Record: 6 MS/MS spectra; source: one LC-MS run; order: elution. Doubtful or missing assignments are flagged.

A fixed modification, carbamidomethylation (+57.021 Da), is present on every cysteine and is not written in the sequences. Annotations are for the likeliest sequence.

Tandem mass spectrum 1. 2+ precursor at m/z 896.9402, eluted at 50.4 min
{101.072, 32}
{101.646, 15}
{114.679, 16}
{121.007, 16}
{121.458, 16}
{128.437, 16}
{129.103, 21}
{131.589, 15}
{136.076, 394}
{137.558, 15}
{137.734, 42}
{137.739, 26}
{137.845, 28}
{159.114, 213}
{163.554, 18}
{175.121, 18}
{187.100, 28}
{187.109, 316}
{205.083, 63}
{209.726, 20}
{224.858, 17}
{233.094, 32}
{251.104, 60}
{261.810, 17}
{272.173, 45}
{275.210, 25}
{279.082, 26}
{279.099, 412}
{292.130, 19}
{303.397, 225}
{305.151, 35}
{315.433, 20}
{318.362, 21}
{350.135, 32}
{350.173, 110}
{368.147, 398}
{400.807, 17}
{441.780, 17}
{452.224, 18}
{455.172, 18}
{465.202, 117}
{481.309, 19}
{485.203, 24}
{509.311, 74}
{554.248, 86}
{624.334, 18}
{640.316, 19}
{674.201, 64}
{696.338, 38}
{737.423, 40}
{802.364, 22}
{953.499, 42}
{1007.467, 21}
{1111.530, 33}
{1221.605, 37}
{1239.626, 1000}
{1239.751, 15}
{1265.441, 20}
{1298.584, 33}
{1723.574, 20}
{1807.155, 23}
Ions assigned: no assignments
Ranked matches: no confident match

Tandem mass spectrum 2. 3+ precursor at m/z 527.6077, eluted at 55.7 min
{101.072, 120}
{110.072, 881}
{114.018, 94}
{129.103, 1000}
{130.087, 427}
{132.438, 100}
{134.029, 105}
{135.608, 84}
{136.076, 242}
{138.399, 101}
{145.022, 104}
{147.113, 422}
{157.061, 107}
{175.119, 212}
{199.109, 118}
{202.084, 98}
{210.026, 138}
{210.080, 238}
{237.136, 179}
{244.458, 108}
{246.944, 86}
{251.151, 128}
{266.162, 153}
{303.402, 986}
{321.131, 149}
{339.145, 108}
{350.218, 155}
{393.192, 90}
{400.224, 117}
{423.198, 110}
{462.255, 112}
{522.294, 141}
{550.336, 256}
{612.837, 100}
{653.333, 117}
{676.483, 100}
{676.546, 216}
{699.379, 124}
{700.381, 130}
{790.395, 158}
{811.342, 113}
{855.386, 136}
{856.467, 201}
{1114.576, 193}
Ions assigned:
* 147.113 = y1
* 522.294 = y4
* 653.333 = y5
* 790.395 = y6
* 1114.576 = y9
* 202.084 = b2
* 339.145 = b3
* 129.103 = y1-H2O
* 130.087 = y1-NH3
* 612.837 = y10-H2O^2
* 321.131 = b3-H2O
* 101.072 = immonium Q
* 110.072 = immonium H
Ranked matches:
#1 SNHKPVQHMEFVK | almost certain
Formula: C70H109N21O19S
Explained intensity: 43%
Protein's organism: Drosophila melanogaster

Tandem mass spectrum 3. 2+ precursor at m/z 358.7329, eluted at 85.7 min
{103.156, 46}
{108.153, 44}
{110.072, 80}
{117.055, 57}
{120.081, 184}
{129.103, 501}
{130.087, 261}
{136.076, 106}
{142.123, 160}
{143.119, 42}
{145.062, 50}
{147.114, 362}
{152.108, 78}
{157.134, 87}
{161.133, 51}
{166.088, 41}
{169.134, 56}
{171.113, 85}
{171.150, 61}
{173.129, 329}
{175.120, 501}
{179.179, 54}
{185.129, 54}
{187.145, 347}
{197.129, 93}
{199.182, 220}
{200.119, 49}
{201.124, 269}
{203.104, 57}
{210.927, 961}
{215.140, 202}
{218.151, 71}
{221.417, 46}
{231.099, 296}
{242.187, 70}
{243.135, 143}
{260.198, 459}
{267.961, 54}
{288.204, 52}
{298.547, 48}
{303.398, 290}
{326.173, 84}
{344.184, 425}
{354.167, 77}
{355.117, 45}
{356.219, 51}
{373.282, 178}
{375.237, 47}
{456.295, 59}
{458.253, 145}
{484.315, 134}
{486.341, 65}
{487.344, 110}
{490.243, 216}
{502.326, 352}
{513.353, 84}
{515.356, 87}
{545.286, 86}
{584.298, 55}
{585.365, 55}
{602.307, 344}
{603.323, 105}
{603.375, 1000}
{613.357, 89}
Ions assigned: no assignments
Ranked matches: unknown

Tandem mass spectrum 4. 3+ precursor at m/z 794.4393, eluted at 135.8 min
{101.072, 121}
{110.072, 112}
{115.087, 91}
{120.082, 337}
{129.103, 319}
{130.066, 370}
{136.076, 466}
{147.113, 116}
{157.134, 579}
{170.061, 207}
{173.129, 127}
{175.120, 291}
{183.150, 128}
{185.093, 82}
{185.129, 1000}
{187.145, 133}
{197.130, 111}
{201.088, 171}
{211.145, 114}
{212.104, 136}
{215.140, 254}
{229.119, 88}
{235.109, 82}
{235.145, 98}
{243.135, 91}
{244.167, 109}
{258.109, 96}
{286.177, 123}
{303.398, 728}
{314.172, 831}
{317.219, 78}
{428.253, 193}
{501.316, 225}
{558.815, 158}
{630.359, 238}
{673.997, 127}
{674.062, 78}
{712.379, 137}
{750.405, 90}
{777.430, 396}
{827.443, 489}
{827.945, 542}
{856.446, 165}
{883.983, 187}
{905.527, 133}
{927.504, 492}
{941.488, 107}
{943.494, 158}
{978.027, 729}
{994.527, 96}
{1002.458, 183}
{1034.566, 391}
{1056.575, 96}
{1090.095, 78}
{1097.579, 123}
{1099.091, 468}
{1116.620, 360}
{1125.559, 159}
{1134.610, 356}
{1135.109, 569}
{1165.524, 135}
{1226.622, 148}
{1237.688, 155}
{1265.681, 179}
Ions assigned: no assignments
Ranked matches: unassigned

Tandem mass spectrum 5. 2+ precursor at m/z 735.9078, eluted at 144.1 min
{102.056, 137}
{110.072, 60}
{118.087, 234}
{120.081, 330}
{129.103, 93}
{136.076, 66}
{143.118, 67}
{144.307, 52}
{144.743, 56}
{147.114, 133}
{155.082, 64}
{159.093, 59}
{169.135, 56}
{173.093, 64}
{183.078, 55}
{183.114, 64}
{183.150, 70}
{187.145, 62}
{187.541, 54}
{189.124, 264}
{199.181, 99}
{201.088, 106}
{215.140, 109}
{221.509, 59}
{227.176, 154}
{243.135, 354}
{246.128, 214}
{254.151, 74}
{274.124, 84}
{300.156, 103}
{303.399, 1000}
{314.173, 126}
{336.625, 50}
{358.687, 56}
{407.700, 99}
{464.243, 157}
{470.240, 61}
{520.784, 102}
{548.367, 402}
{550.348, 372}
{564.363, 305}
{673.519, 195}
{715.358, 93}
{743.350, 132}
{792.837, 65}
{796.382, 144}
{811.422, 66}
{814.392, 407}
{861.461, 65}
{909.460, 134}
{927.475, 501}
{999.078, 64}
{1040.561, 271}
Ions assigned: no assignments
Ranked matches: not identified

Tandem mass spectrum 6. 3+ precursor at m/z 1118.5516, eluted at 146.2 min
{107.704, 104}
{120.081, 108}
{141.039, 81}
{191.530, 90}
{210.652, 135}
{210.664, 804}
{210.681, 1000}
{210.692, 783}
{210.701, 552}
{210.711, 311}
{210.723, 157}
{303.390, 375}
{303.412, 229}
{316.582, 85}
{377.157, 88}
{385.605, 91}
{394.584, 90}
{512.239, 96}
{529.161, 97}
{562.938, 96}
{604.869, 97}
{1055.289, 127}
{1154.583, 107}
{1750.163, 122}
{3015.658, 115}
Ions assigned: no assignments
Ranked matches: no reliable match

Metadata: This sample is of Drosophila melanogaster origin. Digestion of the proteins employed trypsin. The data were collected using HCD fragmentation.